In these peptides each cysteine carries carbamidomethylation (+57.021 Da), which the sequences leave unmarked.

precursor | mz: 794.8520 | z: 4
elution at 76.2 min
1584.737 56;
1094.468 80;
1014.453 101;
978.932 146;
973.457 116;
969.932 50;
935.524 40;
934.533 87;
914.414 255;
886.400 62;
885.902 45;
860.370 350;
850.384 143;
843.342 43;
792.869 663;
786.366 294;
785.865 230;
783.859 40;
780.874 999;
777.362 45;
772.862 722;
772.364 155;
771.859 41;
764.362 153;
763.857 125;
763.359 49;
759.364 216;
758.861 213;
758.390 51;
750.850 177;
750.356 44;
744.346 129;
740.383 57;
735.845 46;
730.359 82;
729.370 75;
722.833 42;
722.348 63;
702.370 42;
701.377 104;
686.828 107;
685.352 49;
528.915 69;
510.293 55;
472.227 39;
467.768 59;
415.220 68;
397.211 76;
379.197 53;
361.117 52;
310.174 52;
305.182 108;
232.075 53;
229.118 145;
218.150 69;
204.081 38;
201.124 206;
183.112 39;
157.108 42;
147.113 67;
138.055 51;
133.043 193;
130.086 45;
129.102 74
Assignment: EVVSLTEACCAEGADPDCYDTRTSALSAK (confidence 99%)
Formula: C128H206N36O52S3
Monoisotopic mass: 3175.3744 Da
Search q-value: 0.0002
Protein's organism: Homo sapiens
Observed mass: 3175.379 Da
Identified fragments:
y1 +K 147.113
y2 +A 218.150
y3 +S 305.182
y9 934.533
y9(2+) 467.768
y12(2+) +CYD 686.828
y13(2+) +D 744.346
y14 +P 1584.737
y14(2+) 792.869
y14(3+) 528.915
y15(2+) +D 850.384
y16(2+) +A 885.902
y17(2+) +G 914.414
y18(2+) +E 978.932
y19(2+) +A 1014.453
y20(2+) +C 1094.468
b2 +EV 229.118
b4 +VS 415.220
b7 +LTE 758.390
y1-H2O 129.102
y1-NH3 130.086
y14-H2O(2+) 783.859
y18-H2O(2+) 969.932
b3-H2O 310.174
b4-H2O 397.211
b5-H2O 510.293
b7-H2O 740.383
a2 201.124
int(EAC) 361.117
Imm-C(cam) 133.043
y16(2+) iso1 886.400

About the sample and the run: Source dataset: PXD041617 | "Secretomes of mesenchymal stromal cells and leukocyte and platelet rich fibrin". The sample is from Homo sapiens. The sample: material: L-PRF conditioned medium; extract: conditioned medium, 3 kDa ultrafiltration. The enzyme used for digestion was trypsin. Spectra were acquired by HCD fragmentation; the instrument was LTQ Orbitrap Elite.